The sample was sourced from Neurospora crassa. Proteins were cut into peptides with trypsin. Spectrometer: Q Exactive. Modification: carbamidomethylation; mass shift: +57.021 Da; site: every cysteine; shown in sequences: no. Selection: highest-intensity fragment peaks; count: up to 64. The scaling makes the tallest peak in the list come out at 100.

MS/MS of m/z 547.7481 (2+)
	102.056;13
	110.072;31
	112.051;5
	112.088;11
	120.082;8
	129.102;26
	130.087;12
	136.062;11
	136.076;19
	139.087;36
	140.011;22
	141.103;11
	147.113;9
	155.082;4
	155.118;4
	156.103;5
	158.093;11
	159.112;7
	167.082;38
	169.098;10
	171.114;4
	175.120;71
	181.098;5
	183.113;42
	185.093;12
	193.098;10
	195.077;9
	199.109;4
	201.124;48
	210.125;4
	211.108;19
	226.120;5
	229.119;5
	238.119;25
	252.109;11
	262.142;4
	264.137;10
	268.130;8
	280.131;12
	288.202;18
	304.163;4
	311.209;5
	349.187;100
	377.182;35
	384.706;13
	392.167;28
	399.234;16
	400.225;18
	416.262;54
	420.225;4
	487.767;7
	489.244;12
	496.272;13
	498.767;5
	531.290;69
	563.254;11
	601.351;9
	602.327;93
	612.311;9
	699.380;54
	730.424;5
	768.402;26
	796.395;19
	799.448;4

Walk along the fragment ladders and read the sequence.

At charge 2+, a precursor m/z of 547.7481 gives a neutral mass of 1093.482 Da.

Start at 19.018 (water plus a proton) and follow the y series from the C-terminus:
y1 175.120: +156.102 = R
y2 288.202: +113.082 = L/I
y3 416.262: +128.060 = Q
y4 531.290: +115.028 = D
y5 602.327: +71.037 = A
y6 699.380: +97.053 = P
The gap from the last y ion to the whole peptide (MH+) is 395.11, which corresponds to an unresolved gap

Together the steps give [gap 395.11]PADQLR, with each open stretch written as its mass. Mass does not tell L from I, so L stands for either.

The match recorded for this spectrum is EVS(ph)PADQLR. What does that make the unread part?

EVS(ph) accounts for the 395.11 gap (calc. 395.109).
Total: 1093.481 Da calculated, 1093.482 Da from the precursor.

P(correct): 0.99
Marked peaks:
602.327: y5
175.120: y1
531.290: y4
416.262: y3
699.380: y6
201.124: a2
768.402: y7-98
211.108: b2-18
288.202: y2
399.234: y3-17
384.706: y7-98^2
102.056: a1
112.088: R-17 immonium
141.103: internal-PA-28
158.093: y1-17
169.098: internal-PA
229.119: b2